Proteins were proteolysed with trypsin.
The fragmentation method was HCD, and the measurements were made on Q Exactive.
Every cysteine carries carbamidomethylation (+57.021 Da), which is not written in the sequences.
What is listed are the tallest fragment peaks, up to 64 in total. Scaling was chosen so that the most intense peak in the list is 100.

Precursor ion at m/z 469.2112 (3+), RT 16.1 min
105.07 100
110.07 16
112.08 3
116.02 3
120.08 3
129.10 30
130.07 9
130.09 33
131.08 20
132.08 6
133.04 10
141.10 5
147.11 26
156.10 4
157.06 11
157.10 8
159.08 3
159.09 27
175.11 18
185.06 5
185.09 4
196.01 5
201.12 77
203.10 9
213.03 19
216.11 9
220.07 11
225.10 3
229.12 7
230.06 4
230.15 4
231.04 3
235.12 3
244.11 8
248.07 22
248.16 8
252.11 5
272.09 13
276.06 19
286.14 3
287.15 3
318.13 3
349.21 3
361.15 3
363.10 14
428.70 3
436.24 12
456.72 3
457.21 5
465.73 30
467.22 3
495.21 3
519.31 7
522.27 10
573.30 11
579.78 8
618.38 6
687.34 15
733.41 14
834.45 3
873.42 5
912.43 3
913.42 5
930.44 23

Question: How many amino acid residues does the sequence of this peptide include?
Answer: Residues: 12.

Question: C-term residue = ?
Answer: Lysine [K].

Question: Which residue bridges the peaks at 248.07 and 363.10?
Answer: Delta = 115.03; match: aspartate (D) (residue mass 115.03).

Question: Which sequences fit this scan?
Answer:
- SCDIGWNHSTTK - very strong, 99%

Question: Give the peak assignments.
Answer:
110.07 immonium H
129.10 y1-H2O
130.09 y1-NH3
133.04 immonium C(cam)
147.11 y1
159.09 immonium W
175.11 y3++
201.12 internal-DI-CO
216.11 internal-GW-CO
220.07 a2
225.10 internal-HS
229.12 internal-DI
230.06 b2-H2O
230.15 y2-H2O
244.11 internal-GW
248.07 b2
248.16 y2
252.11 internal-NH
276.06 internal-CD
286.14 internal-DIG
287.15 y5++
349.21 y3
363.10 b3
428.70 y7-NH3++
436.24 y4
456.72 y8-H2O++
457.21 y8-NH3++
465.73 y8++
495.21 internal-GWNH
522.27 y9++
573.30 y5
579.78 y10++
687.34 y6
873.42 y7
912.43 y8-H2O
913.42 y8-NH3
930.44 y8
Likely also present: TTDVTGTIK [z=2] - b2 203.10, b3 318.13, y5 519.31, y6 618.38, y7 733.41, y8 834.45